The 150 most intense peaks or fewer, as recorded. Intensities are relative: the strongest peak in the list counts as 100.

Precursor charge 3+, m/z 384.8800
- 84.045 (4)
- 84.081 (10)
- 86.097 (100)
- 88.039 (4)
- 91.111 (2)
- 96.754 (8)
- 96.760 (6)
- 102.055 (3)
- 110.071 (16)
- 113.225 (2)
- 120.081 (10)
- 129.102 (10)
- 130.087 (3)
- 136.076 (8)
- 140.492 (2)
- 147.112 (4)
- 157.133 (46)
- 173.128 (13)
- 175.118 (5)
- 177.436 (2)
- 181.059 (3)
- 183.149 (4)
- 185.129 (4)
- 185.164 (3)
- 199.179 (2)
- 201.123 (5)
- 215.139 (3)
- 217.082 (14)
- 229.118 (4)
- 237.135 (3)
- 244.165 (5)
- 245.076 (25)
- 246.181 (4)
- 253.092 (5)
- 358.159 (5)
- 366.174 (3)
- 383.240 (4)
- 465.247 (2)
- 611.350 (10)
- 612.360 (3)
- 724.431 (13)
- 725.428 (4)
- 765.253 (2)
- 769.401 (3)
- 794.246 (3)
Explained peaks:
147.112 → y1
246.181 → y2
383.240 → y3
611.350 → y5
724.431 → y6
185.129 → b2
129.102 → y1-H2O
130.087 → y1-NH3
157.133 → a2
201.123 → int LD-CO
217.082 → int DE-CO
229.118 → int LD
237.135 → int HV
245.076 → int DE
253.092 → int DH
358.159 → int LDE
465.247 → int LDHV
84.045 → imm(E-H2O)
84.081 → imm(K-NH3)
86.097 → imm(L/I)
88.039 → imm(D)
102.055 → imm(E)
110.071 → imm(H)
725.428 → y6 M+1
Peptide candidates:
1. ALDELLDHVK (confidence 99%)
Formula: C51H85N13O17 | Error: -0.4 ppm | Backbone bonds with an ion: 6 of 9 | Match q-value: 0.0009 | Protein match: Terpene cyclase/mutase family member (TRIADDRAFT_22852, B3RQW9) | Residues: 306-315 | Precursor neutral mass: 1151.618 Da

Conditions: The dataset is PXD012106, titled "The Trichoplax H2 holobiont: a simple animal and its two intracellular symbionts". The specimen is from Trichoplax sp. H2. Sample details: material: whole animals. Cleaved with trypsin. Precursors were fragmented using HCD; instrument: Q Exactive.